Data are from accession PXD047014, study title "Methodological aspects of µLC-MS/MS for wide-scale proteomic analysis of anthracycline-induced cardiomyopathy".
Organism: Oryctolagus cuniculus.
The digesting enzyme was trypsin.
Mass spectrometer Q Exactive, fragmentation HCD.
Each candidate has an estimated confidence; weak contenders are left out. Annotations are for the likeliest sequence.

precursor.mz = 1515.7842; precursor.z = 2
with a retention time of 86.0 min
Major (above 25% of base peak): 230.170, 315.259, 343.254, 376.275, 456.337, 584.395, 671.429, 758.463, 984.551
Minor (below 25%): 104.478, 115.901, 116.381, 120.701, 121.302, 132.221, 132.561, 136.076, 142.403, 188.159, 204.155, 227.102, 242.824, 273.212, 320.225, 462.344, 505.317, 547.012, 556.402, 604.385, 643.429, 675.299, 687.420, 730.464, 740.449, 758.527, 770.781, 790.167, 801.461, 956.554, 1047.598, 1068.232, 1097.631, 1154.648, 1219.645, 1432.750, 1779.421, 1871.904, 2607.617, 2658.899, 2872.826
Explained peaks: 230.170 [cleaved tag] | 343.254 [b1] | 758.463 [b5] | 584.395 [b3] | 315.259 [a1] | 376.275 [y1] | 671.429 [b4] | 984.551 [b7] | 456.337 [b2] | 505.317 [y2] | 740.449 [b5-H2O] | 604.385 [y3] | 227.102 [PE internal] | 1097.631 [b8] | 730.464 [a5] | 1432.750 [b11] | 643.429 [a4] | 556.402 [a3] | 956.554 [a7] | 675.299 [PEIGYD internal] | 136.076 [imm. Y]
Peptide call: (tmt)-ILQSSPEIGYDAM(ox)LGDFVNMVEK(tmt)
Confidence: 0.55
Runners-up: (tmt)-ILQSSPEIGYDAMLGDFVNM(ox)VEK(tmt) (prob. 0.40)
Protein: 60 kDa heat shock protein, mitochondrial (HSPD1, G1T3Y8) | Position in protein: 494-516 | Species: Oryctolagus cuniculus | Observed mass: 3029.554 Da